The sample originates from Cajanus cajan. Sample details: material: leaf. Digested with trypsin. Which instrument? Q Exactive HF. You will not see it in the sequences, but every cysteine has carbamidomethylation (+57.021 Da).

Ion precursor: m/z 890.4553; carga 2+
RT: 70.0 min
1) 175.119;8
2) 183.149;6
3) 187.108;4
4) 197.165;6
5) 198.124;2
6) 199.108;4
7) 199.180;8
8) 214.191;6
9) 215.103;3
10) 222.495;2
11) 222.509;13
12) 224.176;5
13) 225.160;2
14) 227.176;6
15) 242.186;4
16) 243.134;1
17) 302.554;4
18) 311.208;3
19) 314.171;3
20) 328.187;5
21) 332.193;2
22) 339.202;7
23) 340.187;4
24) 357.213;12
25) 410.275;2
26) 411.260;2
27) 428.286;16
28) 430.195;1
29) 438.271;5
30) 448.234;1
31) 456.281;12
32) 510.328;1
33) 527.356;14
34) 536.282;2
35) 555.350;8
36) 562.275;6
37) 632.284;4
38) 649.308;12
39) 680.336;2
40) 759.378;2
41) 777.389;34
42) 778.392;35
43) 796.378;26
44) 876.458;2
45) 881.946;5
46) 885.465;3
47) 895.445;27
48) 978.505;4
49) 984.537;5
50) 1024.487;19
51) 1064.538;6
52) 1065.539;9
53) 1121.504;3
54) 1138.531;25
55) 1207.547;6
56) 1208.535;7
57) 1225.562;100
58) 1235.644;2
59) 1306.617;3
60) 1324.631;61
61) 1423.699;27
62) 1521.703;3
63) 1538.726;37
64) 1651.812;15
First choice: KLDVVSNEVFSNCLR
How sure: 0.99
Mods: only the fixed ones
Molecular formula: C76H126N22O25S
Precursor error: -1.4 ppm
Explained intensity: 77%
Bonds covered: 13 of 14
Protein match: fructose-bisphosphatase (KK1_030942, A0A151RXX4)
Residues: 135-149
Protein's organism: Cajanus cajan
Observed mass: 1778.896 Da
Residues whose order the peaks leave open: C13-L14
Peak identities: {"175.12": "y1", "448.23": "y3", "562.28": "y4", "649.31": "y5", "796.38": "y6", "895.45": "y7", "1024.49": "y8", "1138.53": "y9", "1225.56": "y10", "1324.63": "y11", "1423.70": "y12", "1538.73": "y13", "1651.81": "y14", "242.19": "b2", "357.21": "b3", "456.28": "b4", "555.35": "b5", "885.47": "b8", "984.54": "b9", "632.28": "y5-NH3", "1121.50": "y9-NH3", "1207.55": "y10-H2O", "1208.54": "y10-NH3", "1306.62": "y11-H2O", "1521.70": "y13-NH3", "224.18": "b2-H2O", "225.16": "b2-NH3", "339.20": "b3-H2O", "340.19": "b3-NH3", "438.27": "b4-H2O", "214.19": "a2", "428.29": "a4", "527.36": "a5", "881.95": "precursor-NH3²⁺", "187.11": "internal VS", "215.10": "internal DV", "314.17": "internal DVV", "328.19": "internal LDV", "430.20": "internal VSNE"}